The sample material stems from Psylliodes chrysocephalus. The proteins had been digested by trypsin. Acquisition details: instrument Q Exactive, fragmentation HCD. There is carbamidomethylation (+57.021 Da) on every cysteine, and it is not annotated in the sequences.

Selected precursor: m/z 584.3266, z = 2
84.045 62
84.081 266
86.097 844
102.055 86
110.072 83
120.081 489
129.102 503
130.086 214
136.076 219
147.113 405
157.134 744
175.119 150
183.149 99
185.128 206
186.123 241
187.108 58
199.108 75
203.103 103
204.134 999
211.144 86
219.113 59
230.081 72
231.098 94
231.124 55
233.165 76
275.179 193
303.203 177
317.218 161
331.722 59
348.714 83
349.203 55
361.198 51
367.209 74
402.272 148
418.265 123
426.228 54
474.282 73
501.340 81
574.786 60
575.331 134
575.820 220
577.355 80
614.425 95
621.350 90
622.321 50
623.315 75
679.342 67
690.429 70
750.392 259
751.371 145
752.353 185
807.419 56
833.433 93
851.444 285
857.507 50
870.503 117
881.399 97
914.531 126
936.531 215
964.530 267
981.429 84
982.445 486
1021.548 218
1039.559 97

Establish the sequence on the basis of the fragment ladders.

Given a precursor m/z of 584.3266 and a charge of 2+, the neutral mass equals 1166.639 Da.

y ladder (C-terminus first), start = water + proton (19.018):
y1 147.113: +128.095 = K
y2 204.134: +57.021 = G
y3 317.218: +113.084 = L/I
y4 418.265: +101.047 = T
From: last y ion; to: whole peptide (MH+); difference: 749.38 = a gap of unknown composition

Take a proton (1.007) as the start and read the b series from the N-terminus:
b ion 474.282: +473.275 = a gap of unknown composition
b ion 621.350: +147.068 = F
b ion 750.392: +129.042 = E
b ion 851.444: +101.052 = T
b ion 964.530: +113.086 = L/I
b ion 1021.548: +57.018 = G
End of the b ladder to MH+ - H2O: 128.09 = K

Putting the steps together: (473.275 Da)FETLGK. This is not a full sequence. Mass does not tell L from I, so L stands for either.

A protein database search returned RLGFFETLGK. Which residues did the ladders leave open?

The gap of 473.275 is RLGF, calculated 473.275.
Total: 1166.645 Da calculated, 1166.639 Da from the precursor.

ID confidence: probable
Ions assigned:
immonium E-H2O: 84.045
immonium K-NH3: 84.081
immonium L/I: 86.097
immonium E: 102.055
immonium F: 120.081
y1-H2O: 129.102
y1-NH3: 130.086
y1: 147.113
y2-H2O: 186.123
y2-NH3: 187.108
int(ET-CO): 203.103
y2: 204.134
int(ET): 231.098
y3: 317.218
y4: 418.265
b7 2+: 426.228
b4: 474.282
precursor-H2O 2+: 575.331
precursor-NH3 2+: 575.820
b5: 621.350
b6: 750.392
b7-H2O: 833.433
b7: 851.444
a8: 936.531
b8: 964.530
b9: 1021.548